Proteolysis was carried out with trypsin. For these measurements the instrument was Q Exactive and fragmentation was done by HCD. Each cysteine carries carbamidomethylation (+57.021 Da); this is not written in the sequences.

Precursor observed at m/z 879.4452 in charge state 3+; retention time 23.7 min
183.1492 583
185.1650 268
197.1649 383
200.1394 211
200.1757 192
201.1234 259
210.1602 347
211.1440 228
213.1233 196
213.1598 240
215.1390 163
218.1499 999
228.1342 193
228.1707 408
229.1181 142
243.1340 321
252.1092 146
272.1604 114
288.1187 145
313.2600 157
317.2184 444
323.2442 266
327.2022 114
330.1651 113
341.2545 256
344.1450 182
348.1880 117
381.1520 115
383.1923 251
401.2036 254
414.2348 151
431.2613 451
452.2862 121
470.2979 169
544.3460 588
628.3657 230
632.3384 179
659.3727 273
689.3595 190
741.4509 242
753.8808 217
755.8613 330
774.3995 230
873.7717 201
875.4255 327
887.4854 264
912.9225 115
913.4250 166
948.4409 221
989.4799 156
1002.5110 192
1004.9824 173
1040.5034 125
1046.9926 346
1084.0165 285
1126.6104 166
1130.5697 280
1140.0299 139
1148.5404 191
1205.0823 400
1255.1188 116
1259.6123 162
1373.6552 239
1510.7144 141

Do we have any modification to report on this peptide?
Modifications to report: none.

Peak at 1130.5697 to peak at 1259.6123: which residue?
Observed 129.0426, residue mass 129.0426, matched to glutamate (E).

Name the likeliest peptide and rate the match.
  KVLESAIANAEHNEGADIDDLNVAK	99%

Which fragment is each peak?
y2 218.1499, y5 544.3460, y4 431.2613, y3 317.2184, b2 228.1707, y23++ 1205.0823, b2-H2O 210.1602, b20++ 1046.9926, y14++ 755.8613, b17++ 875.4255, internal-LE 243.1340, y21++ 1084.0165, y11 1130.5697, y6 659.3727, internal-VL-CO 185.1650, b3-H2O 323.2442, y8 887.4854, y2-NH3 201.1234, b3 341.2545, internal-LESA 401.2036, b7 741.4509, internal-VL 213.1598, y13 1373.6552, y7 774.3995, b6 628.3657, b2-NH3 211.1440, y18++ 948.4409, b14++ 753.8808, y2-H2O 200.1394, precursor-NH3+++ 873.7717, internal-LN 228.1342, a2 200.1757, y9 1002.5110, y22++ 1148.5404, b13++ 689.3595, internal-DID 344.1450, b12++ 632.3384, y19++ 1004.9824, b4 470.2979, y17++ isotope 913.4250, b11 1126.6104, internal-LE-CO 215.1390, y12 1259.6123, a3 313.2600, b19++ 989.4799, y4-NH3 414.2348, internal-HN 252.1092, internal-ESA 288.1187, internal-DI 229.1181, y14 1510.7144, y22-NH3++ 1140.0299, y20++ 1040.5034, b4-H2O 452.2862, internal-EHN 381.1520, y17++ 912.9225, internal-SAI 272.1604, internal-LNV 327.2022, internal-LES 330.1651